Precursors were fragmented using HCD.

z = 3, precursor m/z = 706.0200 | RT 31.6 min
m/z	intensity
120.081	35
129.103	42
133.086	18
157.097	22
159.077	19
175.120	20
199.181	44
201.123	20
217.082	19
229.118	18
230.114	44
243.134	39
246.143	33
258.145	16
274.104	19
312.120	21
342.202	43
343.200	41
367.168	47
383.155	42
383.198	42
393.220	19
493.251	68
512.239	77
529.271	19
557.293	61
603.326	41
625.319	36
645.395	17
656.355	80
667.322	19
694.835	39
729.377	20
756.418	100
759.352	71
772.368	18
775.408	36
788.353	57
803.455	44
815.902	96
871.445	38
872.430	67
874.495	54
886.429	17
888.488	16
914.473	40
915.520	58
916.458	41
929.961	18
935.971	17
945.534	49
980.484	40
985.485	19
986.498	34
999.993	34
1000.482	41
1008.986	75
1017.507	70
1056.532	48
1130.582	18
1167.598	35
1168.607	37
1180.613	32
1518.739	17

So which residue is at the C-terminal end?
Glutamine (Q)

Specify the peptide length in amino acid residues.
A total of 18 residues.

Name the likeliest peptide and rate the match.
VGTDLLEEEITKFEEHVQ
Assignment confidence: confident

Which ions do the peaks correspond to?
815.90 = y13(2+), 512.24 = y4, 1008.99 = y17(2+), 759.35 = y12(2+), 1017.51 = y8, 872.43 = y14(2+), 557.29 = y9-NH3(2+), 788.35 = y6, 342.20 = internal DLL, 383.20 = y3, 129.10 = a2, 916.46 = y7, 1000.48 = y8-NH3, 980.48 = y16(2+), 694.84 = y11(2+), 243.13 = internal LE, 120.08 = immonium F, 999.99 = y17-H2O(2+), 246.14 = y2, 157.10 = b2, 729.38 = b13-H2O(2+), 985.49 = b17(2+), 217.08 = internal TD, 274.10 = internal GTD, 159.08 = internal GT, 1130.58 = y9, 929.96 = y15(2+), 229.12 = y2-NH3, 935.97 = b16(2+), 258.15 = b3

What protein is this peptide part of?
Elongation factor 1-delta (EEF1D, P29692), residues 254 to 271.